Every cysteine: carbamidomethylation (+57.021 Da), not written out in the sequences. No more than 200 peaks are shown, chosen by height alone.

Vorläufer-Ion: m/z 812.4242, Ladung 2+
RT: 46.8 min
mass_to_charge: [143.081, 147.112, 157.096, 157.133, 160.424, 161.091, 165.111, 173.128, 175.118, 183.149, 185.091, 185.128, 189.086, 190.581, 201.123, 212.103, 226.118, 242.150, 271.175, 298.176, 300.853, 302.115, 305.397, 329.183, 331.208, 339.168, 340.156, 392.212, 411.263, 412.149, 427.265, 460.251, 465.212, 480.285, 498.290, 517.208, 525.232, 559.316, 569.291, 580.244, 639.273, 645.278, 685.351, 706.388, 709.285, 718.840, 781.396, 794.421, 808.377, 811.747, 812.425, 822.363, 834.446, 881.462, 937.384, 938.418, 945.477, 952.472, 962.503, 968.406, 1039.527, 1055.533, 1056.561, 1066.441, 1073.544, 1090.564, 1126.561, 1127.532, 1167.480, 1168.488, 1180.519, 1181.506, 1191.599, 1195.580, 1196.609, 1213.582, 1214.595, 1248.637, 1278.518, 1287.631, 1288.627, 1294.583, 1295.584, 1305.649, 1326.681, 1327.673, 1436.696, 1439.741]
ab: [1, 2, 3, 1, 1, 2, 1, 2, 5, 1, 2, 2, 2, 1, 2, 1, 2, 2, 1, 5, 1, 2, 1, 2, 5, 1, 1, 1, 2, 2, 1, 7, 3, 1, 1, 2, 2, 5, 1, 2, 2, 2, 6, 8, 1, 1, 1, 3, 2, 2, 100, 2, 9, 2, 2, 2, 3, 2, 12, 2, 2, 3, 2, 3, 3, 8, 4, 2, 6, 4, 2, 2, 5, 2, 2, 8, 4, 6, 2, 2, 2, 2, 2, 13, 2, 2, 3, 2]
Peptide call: SPILSSSASTSTLSSAK
Assignment confidence: confident, 99%
Modifications: none | Formula: C67H118N18O28 | Calculated mass: 1622.8363 Da | Mass error: -1.5 ppm | Intensity explained: 43% | Cleavages seen: 9 of 16 | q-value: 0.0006 | Order not fixed by the main ion series: S1-P2, S7-A8, T10-L13, S14-A16
Peaks accounted for:
y1 147.112
a2 157.096
b2 185.091
y2-17 201.123
b3 298.176
y4 392.212
b4 411.263
b5-18 480.285
b5 498.290
y8 794.421
prec^2 812.425
y9 881.462
y11 1039.527
y12 1126.561
y13-18 1195.580
y13 1213.582
y13 iso1 1214.595
y14 1326.681
y15 1439.741

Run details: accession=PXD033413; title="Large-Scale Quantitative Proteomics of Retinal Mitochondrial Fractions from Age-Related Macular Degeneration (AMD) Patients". Organism of origin: Homo sapiens. Experimental condition: material: retinal pigment epithelium, organelle-enriched fraction; clinical group: no AMD (Minnesota Grading System stage 1). Proteins were digested with trypsin. The instrument was Orbitrap Fusion Lumos.